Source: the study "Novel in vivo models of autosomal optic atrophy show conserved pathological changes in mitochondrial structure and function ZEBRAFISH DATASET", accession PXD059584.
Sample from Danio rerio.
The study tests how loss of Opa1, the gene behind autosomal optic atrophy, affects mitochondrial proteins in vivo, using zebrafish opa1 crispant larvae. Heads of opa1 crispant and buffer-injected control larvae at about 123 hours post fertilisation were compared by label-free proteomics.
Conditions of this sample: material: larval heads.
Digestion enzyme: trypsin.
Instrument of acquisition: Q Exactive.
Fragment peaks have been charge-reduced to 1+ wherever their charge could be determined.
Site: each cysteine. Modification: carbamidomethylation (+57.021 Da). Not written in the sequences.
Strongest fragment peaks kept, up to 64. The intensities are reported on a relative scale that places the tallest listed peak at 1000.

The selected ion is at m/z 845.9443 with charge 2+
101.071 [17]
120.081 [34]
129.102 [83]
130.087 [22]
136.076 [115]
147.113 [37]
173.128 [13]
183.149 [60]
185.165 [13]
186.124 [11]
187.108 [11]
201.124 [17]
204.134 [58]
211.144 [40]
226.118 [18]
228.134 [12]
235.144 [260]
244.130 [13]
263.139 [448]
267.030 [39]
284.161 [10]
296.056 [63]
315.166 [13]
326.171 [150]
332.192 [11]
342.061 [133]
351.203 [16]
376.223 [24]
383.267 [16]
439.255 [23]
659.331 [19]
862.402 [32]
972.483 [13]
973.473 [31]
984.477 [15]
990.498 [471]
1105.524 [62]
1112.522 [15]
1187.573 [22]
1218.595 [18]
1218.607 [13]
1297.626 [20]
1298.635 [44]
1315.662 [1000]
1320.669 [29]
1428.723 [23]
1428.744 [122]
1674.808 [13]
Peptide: YVIPLDPFREEQGK (prob. 99%)
Calculated monoisotopic mass: 1689.8726 Da; Mass error: +0.8 ppm; Matched intensity: 85%; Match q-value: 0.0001; Precursor neutral mass: 1689.874 Da
Annotated peaks: 147.113 y1 +K; 204.134 y2 +G; 332.192 y3 +Q; 990.498 y8; 1105.524 y9 +D; 1218.607 y10 +L; 1315.662 y11 +P; 1428.744 y12 +I; 263.139 b2 +YV; 376.223 b3 +I; 129.102 y1-18; 130.087 y1-17; 186.124 y2-18; 187.108 y2-17; 315.166 y3-17; 972.483 y8-18; 973.473 y8-17; 1298.635 y11-17; 235.144 a2; 183.149 int. IP-28; 211.144 int. IP; 326.171 int. PLD; 439.255 int. IPLD; 101.071 immonium Q; 120.081 immonium F; 136.076 immonium Y